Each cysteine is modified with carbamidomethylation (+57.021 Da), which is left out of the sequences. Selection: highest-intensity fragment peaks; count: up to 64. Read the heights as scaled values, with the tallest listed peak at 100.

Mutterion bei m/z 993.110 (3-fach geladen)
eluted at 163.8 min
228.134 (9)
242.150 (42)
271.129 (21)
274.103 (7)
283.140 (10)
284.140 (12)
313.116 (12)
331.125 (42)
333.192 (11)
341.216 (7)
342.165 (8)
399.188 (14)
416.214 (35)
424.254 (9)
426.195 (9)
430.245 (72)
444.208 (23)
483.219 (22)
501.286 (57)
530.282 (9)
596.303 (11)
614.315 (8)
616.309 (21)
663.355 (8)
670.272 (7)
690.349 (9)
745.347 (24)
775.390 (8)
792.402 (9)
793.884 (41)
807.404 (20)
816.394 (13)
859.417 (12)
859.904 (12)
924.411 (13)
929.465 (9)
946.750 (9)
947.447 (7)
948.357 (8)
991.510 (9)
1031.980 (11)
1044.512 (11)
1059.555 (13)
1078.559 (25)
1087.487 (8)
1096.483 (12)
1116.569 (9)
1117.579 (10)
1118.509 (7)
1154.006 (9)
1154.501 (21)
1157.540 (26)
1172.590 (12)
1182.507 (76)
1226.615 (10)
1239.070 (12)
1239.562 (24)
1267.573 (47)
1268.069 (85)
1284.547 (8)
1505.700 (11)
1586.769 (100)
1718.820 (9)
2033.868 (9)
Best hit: SDAGLGLGDETDEMPSTEKDLAEDAPWK
Conf.: firm, 99%
Modifications: none; Formula: C125H193N31O51S; From protein: Filamin-C (FLNC, Q14315); Residues: 8-35; Observed mass: 2976.308 Da; Order taken from the database: S1-A3, T11-E13, P15-E18, W27-K28
Annotated peaks:
  333.192 y(2)+
  430.245 y(3)+
  501.286 y(4)+
  616.309 y(5)+
  745.347 y(6)+
  816.394 y(7)+
  929.465 y(8)+
  1044.512 y(9)+
  1172.590 y(10)+
  1586.769 y(14)+
  793.884 y(14)++
  859.417 y(15)++
  1031.980 y(18)++
  1096.483 y(19)++
  1154.006 y(20)++
  1182.507 y(21)++
  1239.070 y(22)++
  1267.573 y(23)++
  274.103 b(3)+
  331.125 b(4)+
  444.208 b(5)+
  614.315 b(7)+
  1087.487 y(19)-H2O++
  313.116 b(4)-H2O+
  426.195 b(5)-H2O+
  483.219 b(6)-H2O+
  596.303 b(7)-H2O+
  416.214 a(5)+
  228.134 GLG internal
  242.150 AGL internal
  284.140 PW internal
  341.216 GLGL internal
  1154.501 y(20)++ isotope
  1239.562 y(22)++ isotope
  1268.069 y(23)++ isotope

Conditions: Sample source (organism): Homo sapiens. The fragments were produced by HCD.